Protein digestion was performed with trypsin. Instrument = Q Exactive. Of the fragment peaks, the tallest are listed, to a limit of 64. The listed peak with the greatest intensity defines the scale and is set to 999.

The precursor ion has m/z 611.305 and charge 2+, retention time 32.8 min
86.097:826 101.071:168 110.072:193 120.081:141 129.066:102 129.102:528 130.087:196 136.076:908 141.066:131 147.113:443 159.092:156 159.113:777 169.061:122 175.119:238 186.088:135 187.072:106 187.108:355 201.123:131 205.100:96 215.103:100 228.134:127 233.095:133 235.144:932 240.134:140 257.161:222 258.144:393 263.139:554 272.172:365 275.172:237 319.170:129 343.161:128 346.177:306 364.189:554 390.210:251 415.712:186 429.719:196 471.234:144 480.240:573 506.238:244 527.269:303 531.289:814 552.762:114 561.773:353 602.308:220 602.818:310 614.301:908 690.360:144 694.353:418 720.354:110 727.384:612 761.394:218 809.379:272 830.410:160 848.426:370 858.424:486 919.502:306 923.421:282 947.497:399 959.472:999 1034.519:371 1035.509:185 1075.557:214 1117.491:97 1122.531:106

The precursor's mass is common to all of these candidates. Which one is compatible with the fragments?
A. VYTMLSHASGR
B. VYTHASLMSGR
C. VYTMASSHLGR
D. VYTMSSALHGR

A, i.e. VYTMLSHASGR.

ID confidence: high, 99%
Peak labels: 175.119 y1 | 319.170 y3 | 390.210 y4 | 527.269 y5 | 614.301 y6 | 727.384 y7 | 858.424 y8 | 429.719 y8 2+ | 959.472 y9 | 480.240 y9 2+ | 1122.531 y10 | 561.773 y10 2+ | 263.139 b2 | 364.189 b3 | 471.234 y9-H2O 2+ | 552.762 y10-H2O 2+ | 346.177 b3-H2O | 235.144 a2 | 201.123 internal LS | 205.100 internal TM-CO | 233.095 internal TM | 86.097 immonium L/I | 110.072 immonium H | 136.076 immonium Y